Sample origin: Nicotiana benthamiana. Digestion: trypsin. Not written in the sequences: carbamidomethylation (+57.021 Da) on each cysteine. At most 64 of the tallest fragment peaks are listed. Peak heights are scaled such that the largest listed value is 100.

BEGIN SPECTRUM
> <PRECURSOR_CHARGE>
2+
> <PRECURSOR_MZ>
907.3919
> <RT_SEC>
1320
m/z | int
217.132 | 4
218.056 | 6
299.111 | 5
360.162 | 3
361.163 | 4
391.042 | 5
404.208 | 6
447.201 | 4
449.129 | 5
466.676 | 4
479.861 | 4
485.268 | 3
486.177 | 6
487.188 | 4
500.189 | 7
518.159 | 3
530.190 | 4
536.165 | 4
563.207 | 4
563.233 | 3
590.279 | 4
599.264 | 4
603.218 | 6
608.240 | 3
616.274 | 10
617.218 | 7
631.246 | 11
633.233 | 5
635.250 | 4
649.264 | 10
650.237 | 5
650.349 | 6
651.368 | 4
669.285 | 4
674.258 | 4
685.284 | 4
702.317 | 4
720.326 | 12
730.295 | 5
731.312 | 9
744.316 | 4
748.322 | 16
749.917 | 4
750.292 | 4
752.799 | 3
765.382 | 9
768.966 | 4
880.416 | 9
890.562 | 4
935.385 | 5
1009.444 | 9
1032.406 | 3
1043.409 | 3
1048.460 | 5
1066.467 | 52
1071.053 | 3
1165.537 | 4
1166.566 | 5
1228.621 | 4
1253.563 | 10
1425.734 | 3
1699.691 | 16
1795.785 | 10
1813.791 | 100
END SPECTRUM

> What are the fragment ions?
360.162 (b3+) | 404.208 (y4+) | 485.268 (y5-H2O+) | 631.246 (b6-H2O+) | 650.349 (y6+) | 720.326 (a7+) | 730.295 (b7-H2O+) | 748.322 (b7+) | 765.382 (y7+) | 880.416 (y8+) | 1009.444 (y9+) | 1048.460 (y10-H2O+) | 1066.467 (y10+) | 1165.537 (y11+) | 1813.791 (precursor+)

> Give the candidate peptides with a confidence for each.
* IMDSDSVGEDDFVGEAK	0.99

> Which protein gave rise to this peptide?
Elicitor-responsive protein 3 (LOC104231140, A0A1U7WUV8, Nicotiana sylvestris), residues 71 to 87 (other genes whose proteins hold it: 2).

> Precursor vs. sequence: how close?
Error -1.7 ppm vs. calculated m/z 907.3935.